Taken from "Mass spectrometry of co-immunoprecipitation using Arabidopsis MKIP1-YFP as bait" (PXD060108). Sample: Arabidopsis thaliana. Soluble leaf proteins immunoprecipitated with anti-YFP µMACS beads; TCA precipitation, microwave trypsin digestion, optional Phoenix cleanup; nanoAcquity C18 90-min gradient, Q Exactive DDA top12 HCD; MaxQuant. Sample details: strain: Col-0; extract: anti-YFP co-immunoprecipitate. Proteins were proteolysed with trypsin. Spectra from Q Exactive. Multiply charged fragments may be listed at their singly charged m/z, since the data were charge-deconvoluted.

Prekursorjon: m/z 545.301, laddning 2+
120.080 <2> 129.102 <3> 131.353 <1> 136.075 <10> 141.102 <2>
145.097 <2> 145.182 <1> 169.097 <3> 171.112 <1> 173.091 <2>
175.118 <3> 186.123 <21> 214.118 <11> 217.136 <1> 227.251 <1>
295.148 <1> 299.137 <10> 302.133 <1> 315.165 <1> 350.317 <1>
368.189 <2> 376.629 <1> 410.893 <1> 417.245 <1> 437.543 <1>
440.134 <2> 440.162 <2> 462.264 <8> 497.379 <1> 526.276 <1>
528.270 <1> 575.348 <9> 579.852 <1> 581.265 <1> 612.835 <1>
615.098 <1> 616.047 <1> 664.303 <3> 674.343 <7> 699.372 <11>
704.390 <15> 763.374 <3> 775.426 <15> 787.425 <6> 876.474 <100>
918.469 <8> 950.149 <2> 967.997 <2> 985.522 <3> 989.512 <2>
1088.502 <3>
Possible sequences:
1) NVTAEISSLR - very high, 99%
Modified residues: none | Elemental formula: C45H80N14O17 | Calculated monoisotopic mass: 1088.5826 Da | Explained intensity: 64% | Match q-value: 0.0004 | Measured neutral mass: 1088.587 Da
Explained peaks:
120.080 <2>(?) 129.102 <3>(?) 131.353 <1>(?) 136.075 <10>(?) 141.102 <2>(?)
145.097 <2>(internal TA-CO) 145.182 <1>(?) 169.097 <3>(?) 171.112 <1>(?) 173.091 <2>(internal TA)
175.118 <3>(y1) 186.123 <21>(a2) 214.118 <11>(b2) 217.136 <1>(?) 227.251 <1>(?)
295.148 <1>(?) 299.137 <10>(?) 302.133 <1>(internal TAE) 315.165 <1>(b3) 350.317 <1>(?)
368.189 <2>(b4-H2O) 376.629 <1>(?) 410.893 <1>(?) 417.245 <1>(?) 437.543 <1>(?)
440.134 <2>(?) 440.162 <2>(?) 462.264 <8>(y4) 497.379 <1>(?) 526.276 <1>(?)
528.270 <1>(?) 575.348 <9>(y5) 579.852 <1>(?) 581.265 <1>(?) 612.835 <1>(?)
615.098 <1>(?) 616.047 <1>(?) 664.303 <3>(?) 674.343 <7>(?) 699.372 <11>(?)
704.390 <15>(y6) 763.374 <3>(?) 775.426 <15>(y7) 787.425 <6>(?) 876.474 <100>(y8)
918.469 <8>(?) 950.149 <2>(?) 967.997 <2>(?) 985.522 <3>(?) 989.512 <2>(?)
1088.502 <3>(?)